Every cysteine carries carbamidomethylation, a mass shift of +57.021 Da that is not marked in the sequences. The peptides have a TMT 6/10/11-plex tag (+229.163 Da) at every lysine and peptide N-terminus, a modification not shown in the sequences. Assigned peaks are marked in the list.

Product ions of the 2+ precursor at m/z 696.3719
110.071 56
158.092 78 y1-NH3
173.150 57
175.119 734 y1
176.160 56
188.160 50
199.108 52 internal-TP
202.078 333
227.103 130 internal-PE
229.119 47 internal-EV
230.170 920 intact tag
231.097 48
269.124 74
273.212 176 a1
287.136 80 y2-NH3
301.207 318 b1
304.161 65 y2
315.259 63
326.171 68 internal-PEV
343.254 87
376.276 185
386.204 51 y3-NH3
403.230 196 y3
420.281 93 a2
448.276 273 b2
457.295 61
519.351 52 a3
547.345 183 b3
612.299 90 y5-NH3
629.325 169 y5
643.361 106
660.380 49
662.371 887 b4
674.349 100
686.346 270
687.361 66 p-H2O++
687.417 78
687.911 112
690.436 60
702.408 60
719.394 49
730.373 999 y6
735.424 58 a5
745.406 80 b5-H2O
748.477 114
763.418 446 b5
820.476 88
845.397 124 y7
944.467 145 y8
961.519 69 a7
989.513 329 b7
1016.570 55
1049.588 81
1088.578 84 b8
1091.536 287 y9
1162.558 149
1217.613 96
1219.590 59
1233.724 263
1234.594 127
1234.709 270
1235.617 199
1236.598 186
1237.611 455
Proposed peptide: AFVDTPEVER
Assignment confidence: 0.99
Formula: C59[13C]4H99N14[15N]O20 | Monoisotopic mass: 1390.7295 Da | Precursor error: -0.2 ppm | Explained intensity: 64% | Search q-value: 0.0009 | Stretches of unproven order: P6-E7

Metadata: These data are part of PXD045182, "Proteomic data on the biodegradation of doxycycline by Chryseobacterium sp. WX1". Sample origin: Chryseobacterium sp. P567. Recorded for this sample: strain: WX1; material: cells; time: 24 h; medium: doxycycline degradation medium. Digestion enzyme: trypsin. Acquired on Orbitrap Exploris 480 with HCD.